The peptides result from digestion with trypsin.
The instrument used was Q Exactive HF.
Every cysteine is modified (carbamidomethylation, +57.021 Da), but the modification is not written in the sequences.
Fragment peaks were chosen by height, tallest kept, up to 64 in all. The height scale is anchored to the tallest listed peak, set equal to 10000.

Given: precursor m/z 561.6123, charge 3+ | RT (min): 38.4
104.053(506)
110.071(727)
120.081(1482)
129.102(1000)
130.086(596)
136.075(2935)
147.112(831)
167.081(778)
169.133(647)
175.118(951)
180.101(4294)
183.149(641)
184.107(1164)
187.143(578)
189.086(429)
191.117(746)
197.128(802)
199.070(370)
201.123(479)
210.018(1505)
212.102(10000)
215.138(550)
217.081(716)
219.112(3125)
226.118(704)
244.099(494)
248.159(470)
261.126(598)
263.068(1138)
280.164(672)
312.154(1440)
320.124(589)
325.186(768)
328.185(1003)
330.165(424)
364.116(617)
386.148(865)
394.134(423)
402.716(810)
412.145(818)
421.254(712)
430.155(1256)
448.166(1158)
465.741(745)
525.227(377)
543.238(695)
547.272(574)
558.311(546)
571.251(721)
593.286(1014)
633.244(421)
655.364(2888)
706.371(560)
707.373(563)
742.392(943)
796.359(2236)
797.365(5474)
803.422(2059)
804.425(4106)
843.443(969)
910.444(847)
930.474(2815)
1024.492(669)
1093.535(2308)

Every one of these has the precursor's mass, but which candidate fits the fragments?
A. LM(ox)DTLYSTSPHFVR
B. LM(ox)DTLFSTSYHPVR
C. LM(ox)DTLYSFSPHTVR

A, i.e. LM(ox)DTLYSTSPHFVR. Counting the matched b and y ions gives 12 for A, 4 for B and 7 for C.

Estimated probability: 99%
Peak assignments:
Imm-M 104.053
Imm-H 110.071
Imm-F 120.081
Imm-Y 136.075
y1 175.118
b2-64 197.128
b2 261.126
b3-64 312.154
y5^2+ 328.185
int(DTL) 330.165
int(M(ox)DT) 364.116
y3 421.254
y8^2+ 465.741
y9^2+ 547.272
y4 558.311
y5 655.364
y6 742.392
y7 843.443
y8 930.474
y9 1093.535